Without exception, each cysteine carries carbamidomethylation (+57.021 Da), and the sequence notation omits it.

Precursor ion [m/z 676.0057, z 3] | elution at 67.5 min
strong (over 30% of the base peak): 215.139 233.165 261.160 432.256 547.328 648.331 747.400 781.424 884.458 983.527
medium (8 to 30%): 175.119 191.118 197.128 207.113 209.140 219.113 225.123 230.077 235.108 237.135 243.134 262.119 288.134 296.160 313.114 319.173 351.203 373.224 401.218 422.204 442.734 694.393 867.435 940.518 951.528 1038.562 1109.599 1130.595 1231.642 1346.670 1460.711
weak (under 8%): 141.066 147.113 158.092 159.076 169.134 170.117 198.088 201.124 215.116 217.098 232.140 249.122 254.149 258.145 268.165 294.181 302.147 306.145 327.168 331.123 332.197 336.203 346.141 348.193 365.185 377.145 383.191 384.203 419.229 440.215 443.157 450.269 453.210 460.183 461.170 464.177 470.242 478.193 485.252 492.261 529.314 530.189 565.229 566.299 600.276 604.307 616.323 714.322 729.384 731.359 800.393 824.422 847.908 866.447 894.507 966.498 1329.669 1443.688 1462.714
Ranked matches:
* IFASFNDTFVHVTDLSGR | secure, 99%
Modifications: none
Molecular formula: C92H136N24O28
Theoretical neutral mass: 2024.9956 Da
Intensity explained: 61%
Cleavages seen: 15 of 17
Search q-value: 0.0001
Source protein: 40S ribosomal protein S14 (MMYC01_208151, A0A175VV65)
Protein positions: 32-49
Taxon: Madurella mycetomatis
Observed mass: 2024.995 Da
Residues the ladder does not order: I1-F2, T13-D14
Identified fragments: 884.458: y8, 233.165: a2, 432.256: y4, 648.331: y6, 747.400: y7, 983.527: y9, 261.160: b2, 207.113: internal SF-CO, 1130.595: y10, 237.135: internal VH, 1231.642: y11, 442.734: y8^2, 1346.670: y12, 219.113: internal FA, 401.218: b4-H2O, 313.114: internal NDT-H2O, 288.134: internal FAS-H2O, 319.173: y3, 230.077: internal ND, 209.140: internal VH-CO, 235.108: internal SF, 867.435: y8-NH3, 175.119: y1, 191.118: internal FA-CO, 262.119: internal FN, 1460.711: y13, 201.124: internal VT, 331.123: internal NDT, 159.076: internal AS, 377.145: internal FND, 384.203: internal FVH, 306.145: internal FAS, 249.122: internal TF, 453.210: internal FASF, 141.066: internal AS-H2O, 158.092: y1-NH3, 866.447: y8-H2O, 478.193: internal FNDT, 566.299: b5, 258.145: internal LSG, 232.140: y2, 217.098: internal SF-H2O, 302.147: y3-NH3, 464.177: internal SFND, 616.323: y11^2, 1443.688: y13-NH3, 215.116: y2-NH3, 485.252: internal TFVH, 348.193: internal TFV, 332.197: b3, 729.384: y7-H2O, 419.229: b4, 336.203: internal VHV, 847.908: y15^2, 731.359: b13-H2O^2, 966.498: y9-NH3

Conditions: The material is from Madurella mycetomatis. Sample details: strain: MM55; material: mycelia; treatment: iron limitation; time: 7 days; medium: iron-deplete yeast nitrogen base with glucose and glutamine, pH 6.5; extract: SDS lysate, FASP tryptic digest. Digestion of the proteins employed trypsin. Setup: Q Exactive, HCD.